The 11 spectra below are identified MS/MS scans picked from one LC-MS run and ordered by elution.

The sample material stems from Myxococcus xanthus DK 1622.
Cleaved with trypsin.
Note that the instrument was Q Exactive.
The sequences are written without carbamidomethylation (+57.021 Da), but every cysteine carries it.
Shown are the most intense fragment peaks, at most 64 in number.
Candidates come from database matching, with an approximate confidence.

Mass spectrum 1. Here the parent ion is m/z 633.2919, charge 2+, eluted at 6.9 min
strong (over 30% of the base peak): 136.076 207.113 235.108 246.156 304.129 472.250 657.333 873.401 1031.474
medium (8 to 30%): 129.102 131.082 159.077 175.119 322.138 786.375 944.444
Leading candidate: AYSASEGQPEAR [0.99]
Fragment ions: {"136.076": "immonium Y", "207.113": "a2", "1031.474": "y10", "873.401": "y8", "472.250": "y4", "657.333": "y6", "235.108": "b2", "246.156": "y2", "304.129": "b3-H2O", "944.444": "y9", "322.138": "b3", "131.082": "int. SA-CO", "786.375": "y7", "175.119": "y1", "159.077": "int. SA"}

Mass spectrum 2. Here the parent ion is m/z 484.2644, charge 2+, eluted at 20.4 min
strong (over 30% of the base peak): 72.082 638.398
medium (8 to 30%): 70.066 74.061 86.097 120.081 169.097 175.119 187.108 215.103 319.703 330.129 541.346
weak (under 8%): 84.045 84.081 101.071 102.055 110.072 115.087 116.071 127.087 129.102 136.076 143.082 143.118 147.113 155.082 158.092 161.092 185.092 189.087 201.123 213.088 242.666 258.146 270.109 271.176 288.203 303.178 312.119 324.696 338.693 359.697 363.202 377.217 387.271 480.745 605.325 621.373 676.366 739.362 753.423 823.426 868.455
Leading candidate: VDDPGPVLR [0.99]
Fragment ions: {"72.082": "immonium V", "638.398": "y6", "70.066": "immonium P", "319.703": "y6(2+)", "215.103": "b2", "541.346": "y5", "187.108": "a2", "86.097": "immonium L/I", "175.119": "y1", "330.129": "b3", "868.455": "y8", "753.423": "y7", "185.092": "int. DP-CO", "242.666": "y4(2+)", "155.082": "int. PG", "213.088": "int. DP", "271.176": "y5(2+)", "288.203": "y2", "377.217": "y7(2+)", "127.087": "int. PG-CO", "621.373": "y6-NH3", "270.109": "int. DPG", "312.119": "b3-H2O", "387.271": "y3", "158.092": "y1-NH3"}

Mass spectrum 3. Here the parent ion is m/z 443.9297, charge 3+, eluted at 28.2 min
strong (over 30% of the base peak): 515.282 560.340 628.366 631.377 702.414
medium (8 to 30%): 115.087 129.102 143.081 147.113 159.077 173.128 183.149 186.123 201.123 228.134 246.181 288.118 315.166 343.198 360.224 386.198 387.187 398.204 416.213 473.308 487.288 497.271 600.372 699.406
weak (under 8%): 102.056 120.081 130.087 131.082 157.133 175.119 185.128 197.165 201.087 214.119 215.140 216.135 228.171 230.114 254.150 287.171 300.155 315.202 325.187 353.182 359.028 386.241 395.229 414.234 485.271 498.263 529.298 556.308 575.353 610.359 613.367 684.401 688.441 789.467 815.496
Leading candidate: KSAEVLAASLNVK [0.99]
Fragment ions: {"515.282": "b5", "631.377": "y6", "560.340": "y5", "702.414": "y7", "628.366": "b6", "416.213": "b4", "360.224": "y3", "315.166": "int. SLN", "129.102": "y1-H2O", "246.181": "y2", "487.288": "a5", "147.113": "y1", "115.087": "int. AA-CO", "473.308": "y4", "699.406": "b7", "343.198": "y3-NH3", "173.128": "int. SL-CO", "497.271": "b5-H2O", "201.123": "int. SL", "387.187": "int. SAEV", "228.134": "int. LN", "288.118": "int. SAE", "159.077": "int. SA", "143.081": "int. AA", "186.123": "int. NV-CO", "398.204": "b4-H2O", "600.372": "a6", "157.133": "int. LA-CO", "130.087": "y1-NH3", "214.119": "int. NV", "613.367": "y6-H2O", "300.155": "int. AEV", "610.359": "b6-H2O", "185.128": "int. LA", "230.114": "int. AAS", "414.234": "int. SLNV", "216.135": "b2", "684.401": "y7-H2O", "287.171": "b3", "201.087": "int. AE", "131.082": "int. SA-CO", "228.171": "y2-H2O", "815.496": "y8", "102.056": "immonium E"}

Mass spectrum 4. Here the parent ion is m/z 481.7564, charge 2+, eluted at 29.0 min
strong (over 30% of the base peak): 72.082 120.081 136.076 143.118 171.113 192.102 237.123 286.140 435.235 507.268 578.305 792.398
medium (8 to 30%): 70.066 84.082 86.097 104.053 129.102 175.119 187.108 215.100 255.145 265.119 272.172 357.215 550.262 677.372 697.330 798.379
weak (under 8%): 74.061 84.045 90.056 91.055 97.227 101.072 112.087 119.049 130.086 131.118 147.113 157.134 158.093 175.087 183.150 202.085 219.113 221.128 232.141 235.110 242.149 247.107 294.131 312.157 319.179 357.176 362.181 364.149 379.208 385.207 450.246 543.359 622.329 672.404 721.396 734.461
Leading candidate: AVDVAGAFGR [0.99]
Fragment ions: {"143.118": "a2", "72.082": "immonium V", "286.140": "b3", "578.305": "y6", "792.398": "y8", "171.113": "b2", "507.268": "y5", "120.081": "immonium F", "187.108": "int. VD-CO", "175.119": "y1", "677.372": "y7", "215.100": "int. VD", "357.215": "a4", "379.208": "y3", "450.246": "y4", "232.141": "y2", "158.093": "y1-NH3", "112.087": "immonium R-NH3", "219.113": "int. AF", "362.181": "y3-NH3", "385.207": "b4"}
Looks chimeric with: YTFDYPR (2+, m/z 481.22): b2 265.119, y2 272.172, y3 435.235, y4 550.262, y5 697.330, y6 798.379

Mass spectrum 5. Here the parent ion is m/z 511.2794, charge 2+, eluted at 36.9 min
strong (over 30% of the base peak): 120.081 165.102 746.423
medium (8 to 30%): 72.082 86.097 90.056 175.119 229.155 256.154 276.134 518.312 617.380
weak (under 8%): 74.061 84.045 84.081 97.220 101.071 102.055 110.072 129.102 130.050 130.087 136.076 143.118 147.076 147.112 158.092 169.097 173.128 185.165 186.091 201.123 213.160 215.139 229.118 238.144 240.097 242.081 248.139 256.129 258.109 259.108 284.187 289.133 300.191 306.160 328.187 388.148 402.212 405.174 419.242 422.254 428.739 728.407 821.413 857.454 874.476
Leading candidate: FQEVVLMR [0.99]
Fragment ions: {"120.081": "immonium F", "746.423": "y6", "86.097": "immonium L/I", "276.134": "b2", "72.082": "immonium V", "617.380": "y5", "518.312": "y4", "175.119": "y1", "857.454": "y7-NH3", "428.739": "y7-H2O(2+)", "259.108": "b2-NH3", "419.242": "y3", "84.045": "immonium E-H2O", "405.174": "b3", "101.071": "immonium Q", "874.476": "y7", "306.160": "y2", "289.133": "y2-NH3", "201.123": "int. EV-CO", "728.407": "y6-H2O", "213.160": "int. VL", "185.165": "int. VL-CO", "402.212": "y3-NH3", "248.139": "a2", "258.109": "int. QE", "158.092": "y1-NH3", "102.055": "immonium E", "240.097": "int. QE-H2O", "388.148": "b3-NH3", "328.187": "int. EVV", "229.118": "int. EV"}

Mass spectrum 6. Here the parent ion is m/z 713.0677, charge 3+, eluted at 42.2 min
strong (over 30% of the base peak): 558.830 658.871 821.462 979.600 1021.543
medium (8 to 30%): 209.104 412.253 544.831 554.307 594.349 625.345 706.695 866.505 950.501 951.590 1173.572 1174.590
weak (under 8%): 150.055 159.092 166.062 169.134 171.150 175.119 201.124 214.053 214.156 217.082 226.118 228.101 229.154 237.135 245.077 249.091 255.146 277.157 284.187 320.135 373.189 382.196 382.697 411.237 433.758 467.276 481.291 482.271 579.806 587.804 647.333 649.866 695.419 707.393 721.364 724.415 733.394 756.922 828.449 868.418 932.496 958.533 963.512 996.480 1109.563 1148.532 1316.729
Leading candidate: RPLDTLLGLHAEPVAPGAGPR [0.98]
Fragment ions: {"821.462": "y9", "979.600": "b9", "658.871": "b12(2+)", "558.830": "b10(2+)", "1021.543": "y11", "950.501": "y10", "594.349": "b11(2+)", "866.505": "b8", "554.307": "y6", "209.104": "int. HA", "625.345": "y7", "175.119": "y1", "237.135": "b2-NH3", "724.415": "y8", "932.496": "y10-H2O", "707.393": "b13(2+)", "433.758": "b8(2+)", "482.271": "b4", "481.291": "b9-H2O(2+)", "756.922": "b14(2+)", "579.806": "y12(2+)", "649.866": "b12-H2O(2+)", "217.082": "int. DT", "411.237": "y9(2+)", "1316.729": "b12", "828.449": "y17(2+)", "226.118": "int. APG", "255.146": "y2-NH3"}

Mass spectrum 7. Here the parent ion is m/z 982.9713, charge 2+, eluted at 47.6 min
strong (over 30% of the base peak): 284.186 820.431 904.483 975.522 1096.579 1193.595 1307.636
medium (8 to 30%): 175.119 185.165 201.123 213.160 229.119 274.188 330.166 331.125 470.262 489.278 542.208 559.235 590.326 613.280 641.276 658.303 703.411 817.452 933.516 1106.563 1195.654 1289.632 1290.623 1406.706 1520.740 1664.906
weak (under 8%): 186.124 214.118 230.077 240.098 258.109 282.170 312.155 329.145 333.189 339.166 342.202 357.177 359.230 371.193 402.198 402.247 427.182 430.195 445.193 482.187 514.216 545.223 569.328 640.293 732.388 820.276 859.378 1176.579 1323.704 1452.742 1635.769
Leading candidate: DLTDNVNSMASNLTSQVR [0.99]
Fragment ions: {"1307.636": "y12", "975.522": "y9", "904.483": "y8", "1193.595": "y11", "1106.563": "y10", "590.326": "y5", "175.119": "y1", "201.123": "a2", "658.303": "b6", "489.278": "y4", "229.119": "b2", "817.452": "y7", "331.125": "int. TDN", "1406.706": "y13", "641.276": "b6-NH3", "330.166": "b3", "559.235": "b5", "542.208": "b5-NH3", "703.411": "y6", "1289.632": "y12-H2O", "1520.740": "y14", "274.188": "y2", "1635.769": "y15", "402.247": "y3", "230.077": "int. DN", "445.193": "b4", "214.118": "int. NV", "427.182": "b4-H2O", "186.124": "int. NV-CO", "430.195": "int. TDNV", "329.145": "int. DNV", "312.155": "b3-H2O", "640.293": "b6-H2O", "859.378": "b8"}

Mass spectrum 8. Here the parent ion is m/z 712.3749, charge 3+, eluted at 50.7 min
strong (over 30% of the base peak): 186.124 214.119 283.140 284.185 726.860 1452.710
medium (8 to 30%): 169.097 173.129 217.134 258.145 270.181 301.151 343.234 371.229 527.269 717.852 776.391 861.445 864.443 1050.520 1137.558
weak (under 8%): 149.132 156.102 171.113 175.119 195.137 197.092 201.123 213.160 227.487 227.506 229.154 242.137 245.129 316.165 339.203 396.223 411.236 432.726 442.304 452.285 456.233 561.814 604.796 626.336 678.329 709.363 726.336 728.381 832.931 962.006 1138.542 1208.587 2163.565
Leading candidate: NVSIGLVPFASWHTVASHGR [0.99]
Fragment ions: {"186.124": "a2", "726.860": "y13(2+)", "1452.710": "y13", "214.119": "b2", "283.140": "b3-H2O", "864.443": "y8", "776.391": "y14(2+)", "258.145": "int. SIG", "861.445": "y16(2+)", "717.852": "y13-H2O(2+)", "371.229": "int. SIGL", "527.269": "y5", "1137.558": "y10", "217.134": "int. PF-CO", "173.129": "int. SI-CO", "1050.520": "y9", "301.151": "b3", "270.181": "int. GLV", "201.123": "int. SI", "316.165": "int. PFA", "245.129": "int. PF", "626.336": "y6", "396.223": "b4-H2O", "175.119": "y1", "197.092": "b2-NH3", "604.796": "y11(2+)", "678.329": "y12(2+)", "171.113": "int. IG", "1208.587": "y11", "432.726": "y8(2+)", "456.233": "y4", "726.336": "int. PFASWH", "832.931": "y15(2+)", "709.363": "y7-H2O", "213.160": "int. LV"}

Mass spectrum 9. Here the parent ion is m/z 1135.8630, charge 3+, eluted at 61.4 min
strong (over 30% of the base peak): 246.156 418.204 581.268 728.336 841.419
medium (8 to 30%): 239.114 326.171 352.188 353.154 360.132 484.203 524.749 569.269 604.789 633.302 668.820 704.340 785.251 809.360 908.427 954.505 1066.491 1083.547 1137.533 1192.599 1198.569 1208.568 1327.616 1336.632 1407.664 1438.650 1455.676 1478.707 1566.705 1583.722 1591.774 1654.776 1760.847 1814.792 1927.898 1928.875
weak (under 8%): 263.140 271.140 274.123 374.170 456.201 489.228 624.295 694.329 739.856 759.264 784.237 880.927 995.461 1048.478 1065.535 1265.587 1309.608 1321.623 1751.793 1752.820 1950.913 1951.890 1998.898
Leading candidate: THNMPLDVSAAAGAAALCAQQEDELIFYGDAR [0.99]
Fragment ions: {"728.336": "y6", "246.156": "y2", "581.268": "y5", "418.204": "y4", "841.419": "y7", "1814.792": "y15", "633.302": "b13(2+)", "1327.616": "y11", "1198.569": "y10", "908.427": "b8", "1455.676": "y12", "1137.533": "b11", "1654.776": "y14", "1208.568": "b12", "668.820": "b14(2+)", "1591.774": "b17", "954.505": "y8", "1336.632": "b14", "1407.664": "b15", "1478.707": "b16", "569.269": "b11(2+)", "239.114": "b2", "704.340": "b15(2+)", "484.203": "b4", "524.749": "b10-H2O(2+)", "1927.898": "y16", "1566.705": "y13-NH3", "1066.491": "b10", "1083.547": "y9", "353.154": "b3", "604.789": "b12(2+)", "809.360": "b7", "360.132": "int. CAQ", "1583.722": "y13", "1438.650": "y12-NH3", "326.171": "int. PLD", "995.461": "b9", "1950.913": "b20", "1048.478": "b10-H2O", "1998.898": "y17", "739.856": "b16(2+)", "694.329": "b6", "1309.608": "y11-H2O", "271.140": "int. AAAG", "1265.587": "b13", "489.228": "b9-H2O(2+)", "456.201": "a4", "1065.535": "y9-H2O", "624.295": "b13-H2O(2+)", "1751.793": "b18", "274.123": "int. LC"}

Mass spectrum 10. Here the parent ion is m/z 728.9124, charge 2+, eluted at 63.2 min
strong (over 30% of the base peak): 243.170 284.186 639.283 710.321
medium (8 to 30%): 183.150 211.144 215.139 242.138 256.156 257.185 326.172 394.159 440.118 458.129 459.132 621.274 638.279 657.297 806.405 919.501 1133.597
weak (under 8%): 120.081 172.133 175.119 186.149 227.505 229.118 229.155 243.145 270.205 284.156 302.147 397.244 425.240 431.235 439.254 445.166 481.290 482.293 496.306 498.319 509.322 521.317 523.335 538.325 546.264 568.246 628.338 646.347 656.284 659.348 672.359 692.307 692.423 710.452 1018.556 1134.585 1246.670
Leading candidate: IPIDVLFLDAQGR [0.90]
Fragment ions: {"919.501": "y8", "1133.597": "y10", "183.150": "a2", "211.144": "b2", "659.348": "y6", "538.325": "b5", "431.235": "y4", "439.254": "b4", "1246.670": "y11", "546.264": "y5", "175.119": "y1", "120.081": "immonium F"}

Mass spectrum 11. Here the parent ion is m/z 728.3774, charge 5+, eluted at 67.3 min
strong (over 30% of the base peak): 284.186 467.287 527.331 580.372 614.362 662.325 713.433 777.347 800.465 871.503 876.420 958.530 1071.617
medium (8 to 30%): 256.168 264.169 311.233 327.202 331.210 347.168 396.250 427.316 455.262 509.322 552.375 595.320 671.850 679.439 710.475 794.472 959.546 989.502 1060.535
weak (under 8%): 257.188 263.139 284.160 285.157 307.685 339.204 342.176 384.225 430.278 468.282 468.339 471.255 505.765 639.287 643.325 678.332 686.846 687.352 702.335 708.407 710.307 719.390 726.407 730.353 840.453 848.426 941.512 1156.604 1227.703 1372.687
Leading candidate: LAAAGAGTLNTSQFSYVGQSLGGMQGVLSASVSPVVGR [0.90]
Fragment ions: {"614.362": "y6", "527.331": "y5", "958.530": "y10", "800.465": "y8", "1071.617": "y11", "871.503": "y9", "713.433": "y7", "256.168": "b3", "595.320": "b8-H2O", "264.169": "y5(2+)", "331.210": "y3", "455.262": "b6", "327.202": "b4", "1372.687": "b15-H2O", "840.453": "b10", "1227.703": "y13", "1156.604": "b13", "285.157": "int. VGQ", "384.225": "b5", "941.512": "b11", "708.407": "b9-H2O", "471.255": "y10-NH3(2+)", "307.685": "y6(2+)", "430.278": "y4", "284.160": "int. VSP", "263.139": "int. YV"}